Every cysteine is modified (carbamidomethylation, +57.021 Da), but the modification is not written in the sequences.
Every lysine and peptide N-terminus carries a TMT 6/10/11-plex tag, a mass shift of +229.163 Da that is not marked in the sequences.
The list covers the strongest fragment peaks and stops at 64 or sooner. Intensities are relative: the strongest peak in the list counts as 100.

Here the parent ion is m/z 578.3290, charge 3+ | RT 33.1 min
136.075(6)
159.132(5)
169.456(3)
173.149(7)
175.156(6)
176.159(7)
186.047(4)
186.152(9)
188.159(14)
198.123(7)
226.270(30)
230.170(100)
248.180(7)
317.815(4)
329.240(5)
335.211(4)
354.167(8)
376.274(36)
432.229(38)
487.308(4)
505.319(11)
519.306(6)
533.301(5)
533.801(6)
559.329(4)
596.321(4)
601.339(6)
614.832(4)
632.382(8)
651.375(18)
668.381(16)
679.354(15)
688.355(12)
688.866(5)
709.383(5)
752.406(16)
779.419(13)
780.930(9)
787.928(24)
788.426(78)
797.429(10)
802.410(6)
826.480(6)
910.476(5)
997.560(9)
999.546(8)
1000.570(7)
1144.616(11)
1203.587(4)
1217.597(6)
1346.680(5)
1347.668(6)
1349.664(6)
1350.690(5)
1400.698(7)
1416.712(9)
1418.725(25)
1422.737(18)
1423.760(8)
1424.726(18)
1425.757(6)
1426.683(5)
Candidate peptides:
1. SDFKEYEK, probability 0.98
Elemental formula: C71[13C]12H128N13[15N]3O23
Calculated mass: 1731.9652 Da
Intensity explained: 37%
Bonds covered: 5 of 7
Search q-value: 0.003
Source protein: Peptidyl-prolyl cis-trans isomerase-like 4 (PPIL4, Q8WUA2)
Location: 334-341
Protein's organism: Homo sapiens
Peak assignments:
136.075(6) imm(Y)
159.132(5) ?
169.456(3) ?
173.149(7) ?
175.156(6) ?
176.159(7) ?
186.047(4) ?
186.152(9) ?
188.159(14) ?
198.123(7) ?
226.270(30) ?
230.170(100) tag ion
248.180(7) ?
317.815(4) ?
329.240(5) ?
335.211(4) ?
354.167(8) ?
376.274(36) y1
432.229(38) b2
487.308(4) y2-H2O
505.319(11) y2
519.306(6) ?
533.301(5) b5++
533.801(6) b5++ M+1
559.329(4) ?
596.321(4) ?
601.339(6) ?
614.832(4) b6++
632.382(8) ?
651.375(18) y6++
668.381(16) y3
679.354(15) b7++
688.355(12) ?
688.866(5) ?
709.383(5) ?
752.406(16) ?
779.419(13) y4-H2O
780.930(9) ?
787.928(24) ?
788.426(78) ?
797.429(10) y4
802.410(6) ?
826.480(6) ?
910.476(5) ?
997.560(9) ?
999.546(8) ?
1000.570(7) ?
1144.616(11) ?
1203.587(4) ?
1217.597(6) ?
1346.680(5) ?
1347.668(6) ?
1349.664(6) ?
1350.690(5) ?
1400.698(7) ?
1416.712(9) ?
1418.725(25) ?
1422.737(18) ?
1423.760(8) ?
1424.726(18) ?
1425.757(6) ?
1426.683(5) ?

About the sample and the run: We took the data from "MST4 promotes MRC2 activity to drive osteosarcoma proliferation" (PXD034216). The material is from Homo sapiens. Protease for the digest: trypsin. Instrument and fragmentation method: Orbitrap Fusion, HCD.